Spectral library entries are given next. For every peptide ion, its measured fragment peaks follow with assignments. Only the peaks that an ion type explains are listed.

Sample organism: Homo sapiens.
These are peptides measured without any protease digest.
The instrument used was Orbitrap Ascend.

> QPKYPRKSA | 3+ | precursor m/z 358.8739
136.076	13	imm Y
177.087	5	y2
208.108	23	b2-H2O
209.092	5	b2-NH3
254.161	5	PR internal
382.256	11	PRK internal
500.250	11	b4-NH3
545.319	6	KYPR internal
558.336	29	y5
721.399	16	y6
753.407	7	b6-NH3
880.516	23	b7-H2O
881.498	7	b7-NH3
898.528	7	b7
968.532	22	b8-NH3
985.557	100	b8
Est. probability: 99%

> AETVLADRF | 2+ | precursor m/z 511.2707
120.081	88	imm F
166.087	100	y1
173.092	75	a2
201.087	24	b2
508.251	37	y4
621.335	93	y5
720.407	33	y6
821.455	51	y7
Est. probability: 99%

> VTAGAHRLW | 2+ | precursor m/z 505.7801
110.071	4	imm H
145.097	6	TA-CO internal
159.092	3	imm W
173.092	3	TA internal
173.129	11	a2
183.113	6	b2-H2O
201.123	8	b2
254.150	4	b3-H2O
347.193	3	b7^2+
403.735	3	b8^2+
474.282	4	y3
611.342	24	y4
682.380	7	y5
739.400	48	y6
810.437	100	y7
911.492	45	y8
1010.551	53	p
Est. probability: 99%

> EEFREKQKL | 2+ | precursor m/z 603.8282
120.081	1	imm F
231.098	2	a2
260.197	4	y2
562.264	1	b4
801.391	2	b6-H2O
819.399	8	b6
919.467	1	a7
929.452	4	b7-H2O
947.457	13	b7
948.570	5	y7
1057.544	9	b8-H2O
1058.534	2	b8-NH3
1075.553	20	b8
1206.649	100	p
Est. probability: 99%

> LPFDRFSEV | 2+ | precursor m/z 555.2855
120.081	8	imm F
183.149	5	a2
211.144	2	b2
217.134	3	PF-CO internal
229.118	2	y2-H2O
245.129	2	PF internal
489.737	3	y8-H2O^2+
637.329	3	y5
750.357	2	PFDRFS internal
752.358	10	y6
863.437	2	b7
881.418	1	y7-H2O
899.427	40	y7
978.471	1	y8-H2O
992.480	7	b8
996.479	100	y8
1109.560	15	p
Est. probability: 95%